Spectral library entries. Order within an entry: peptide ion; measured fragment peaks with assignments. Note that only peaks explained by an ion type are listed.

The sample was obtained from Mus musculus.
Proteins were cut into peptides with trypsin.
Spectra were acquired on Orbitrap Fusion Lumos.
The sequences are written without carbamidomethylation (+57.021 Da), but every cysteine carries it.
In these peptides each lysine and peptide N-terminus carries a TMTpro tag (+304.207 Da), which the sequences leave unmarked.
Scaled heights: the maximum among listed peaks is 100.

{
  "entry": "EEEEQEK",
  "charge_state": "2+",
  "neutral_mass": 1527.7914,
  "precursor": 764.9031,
  "mz_values": [240.10, 241.08, 258.11, 259.09, 305.21, 369.14, 387.15, 406.26, 434.26, 451.32, 535.30, 562.35, 563.30, 580.36, 664.35, 690.41, 691.39, 692.34, 708.42, 755.90, 793.39, 819.45, 821.38, 837.46, 921.45, 949.44, 966.50, 1050.49, 1077.54, 1078.48, 1095.54, 1528.80],
  "intensity_values": [4, 9, 5, 6, 49, 5, 4, 24, 67, 71, 14, 7, 45, 39, 22, 5, 16, 62, 32, 4, 24, 8, 74, 29, 18, 59, 19, 11, 6, 46, 18, 100],
  "annotation": ["int(EQ-18)", "int(EE-18)", "int(EQ)", "int(EE)", "cleaved tag", "int(EEQ-18)", "int(EEQ)", "a1", "b1", "y1", "a2", "y2-18", "b2", "y2", "a3", "y3-18", "y3-17", "b3", "y3", "parent-18(2+)", "a4", "y4-18", "b4", "y4", "a5", "b5", "y5", "a6", "y6-18", "b6", "y6", "parent"]
}
Chance of being right: 99%